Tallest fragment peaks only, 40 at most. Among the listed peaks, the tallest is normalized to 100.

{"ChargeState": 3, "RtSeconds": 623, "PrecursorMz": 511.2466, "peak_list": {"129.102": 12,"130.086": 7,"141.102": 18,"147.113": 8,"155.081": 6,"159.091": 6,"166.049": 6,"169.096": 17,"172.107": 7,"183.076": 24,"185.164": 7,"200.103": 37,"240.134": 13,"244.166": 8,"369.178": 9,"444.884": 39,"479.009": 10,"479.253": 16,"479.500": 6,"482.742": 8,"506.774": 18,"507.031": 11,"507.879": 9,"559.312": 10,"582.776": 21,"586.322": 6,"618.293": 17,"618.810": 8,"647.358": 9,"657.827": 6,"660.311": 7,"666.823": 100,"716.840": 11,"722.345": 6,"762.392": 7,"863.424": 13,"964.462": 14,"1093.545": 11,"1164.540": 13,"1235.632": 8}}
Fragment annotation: 129.102 [y(1)-H2O], 130.086 [y(1)-NH3], 141.102 [internal PA-CO], 147.113 [y(1)], 169.096 [internal PA], 172.107 [a(2)], 183.076 [b(2)-NH3], 200.103 [b(2)], 240.134 [internal PAA], 369.178 [internal PAAE], 444.884 [y(13)^3], 482.742 [y(9)^2], 582.776 [y(11)^2], 618.293 [y(12)^2], 647.358 [y(6)], 657.827 [y(13)-H2O^2], 666.823 [y(13)^2], 722.345 [y(14)-NH3^2], 863.424 [y(8)], 964.462 [y(9)], 1164.540 [y(11)]
ID: AQPAAETTDGERSAK [confident, 99%]
Modifications: none
Calculated mass: 1530.7274 Da
Error: -6.2 ppm
Explained intensity: 70%
Bonds covered: 7 of 14
Protein match: Unconventional myosin-IXb (MYO9B, Q13459)
Neutral mass: 1530.718 Da
Order not fixed by the main ion series: A1-Q2, A5-E6, T8-D9, G10-A14

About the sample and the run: The sample comes from Homo sapiens. Proteins were proteolysed with trypsin. Fragmentation = HCD.